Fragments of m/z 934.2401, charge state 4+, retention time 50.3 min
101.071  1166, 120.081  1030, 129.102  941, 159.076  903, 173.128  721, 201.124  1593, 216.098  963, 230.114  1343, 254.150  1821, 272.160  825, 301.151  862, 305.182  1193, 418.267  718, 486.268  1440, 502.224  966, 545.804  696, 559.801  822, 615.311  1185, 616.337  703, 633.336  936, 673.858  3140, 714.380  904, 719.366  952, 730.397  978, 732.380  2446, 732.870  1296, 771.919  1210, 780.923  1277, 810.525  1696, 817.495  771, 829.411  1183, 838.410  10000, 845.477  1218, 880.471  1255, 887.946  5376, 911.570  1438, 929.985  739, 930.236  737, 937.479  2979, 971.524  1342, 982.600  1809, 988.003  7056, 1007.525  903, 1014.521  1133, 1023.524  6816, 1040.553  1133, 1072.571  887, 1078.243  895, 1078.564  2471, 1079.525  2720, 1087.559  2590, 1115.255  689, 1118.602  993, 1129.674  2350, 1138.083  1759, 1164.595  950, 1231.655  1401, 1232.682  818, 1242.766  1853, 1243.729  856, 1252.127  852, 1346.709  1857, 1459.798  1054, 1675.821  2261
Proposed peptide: ASSQQLVTRFLDLTQATVVPDWLECDRDKLTGK
Est. probability: 99%
Molecular formula: C163H265N45O53S; Calculated mass: 3732.9145 Da; Error: +4.5 ppm; Bonds covered: 19 of 32; Species: Akkermansia muciniphila; Neutral mass: 3732.931 Da
Fragment matches: 838.41: y(14) 2+, 988.00: y(17) 2+, 1023.52: y(18) 2+, 887.95: y(15) 2+, 673.86: b(12) 2+, 937.48: y(16) 2+, 1087.56: y(19) 2+, 732.38: y(12) 2+, 1675.82: y(14), 1346.71: b(12), 254.15: internal ATV-H2O, 1138.08: y(20) 2+, 201.12: y(4)-NH3 2+, 486.27: b(9) 2+, 230.11: internal TQ, 971.52: b(9), 780.92: b(14) 2+, 880.47: b(16) 2+, 771.92: b(14)-H2O 2+, 305.18: y(3), 615.31: b(6), 829.41: y(14)-H2O 2+, 101.07: imm Q, 1014.52: y(18)-H2O 2+, 1040.55: y(27) 3+, 1459.80: b(13), 120.08: imm F, 1118.60: b(10), 730.40: b(13) 2+, 502.22: b(5), 216.10: internal SQ, 129.10: y(1)-H2O, 714.38: b(7), 159.08: b(2), 1007.53: y(26) 3+, 1078.24: y(28) 3+, 301.15: internal TQA, 1252.13: y(22) 2+, 272.16: internal ATV, 559.80: b(10) 2+, 817.50: y(7), 929.99: p-NH3 4+, 930.24: p-NH3 4+ M+1, 418.27: y(4), 616.34: b(11) 2+
Another precursor seems to contribute: VAVNEILFATPAVAAIIR (2+, m/z 934.56): 810.53: y(8), 911.57: y(9), 982.60: y(10), 1129.67: y(11), 1242.77: y(12)

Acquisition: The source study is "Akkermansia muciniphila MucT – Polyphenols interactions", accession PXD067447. Taxonomy: Akkermansia muciniphila ATCC BAA-835. Sample conditions: strain: MucT (ATCC BAA-835); material: cells; medium: basal medium; treatment: vehicle control; time: 21 h. Proteins were proteolysed with trypsin. Instrument: Orbitrap Exploris 480; fragmentation: HCD.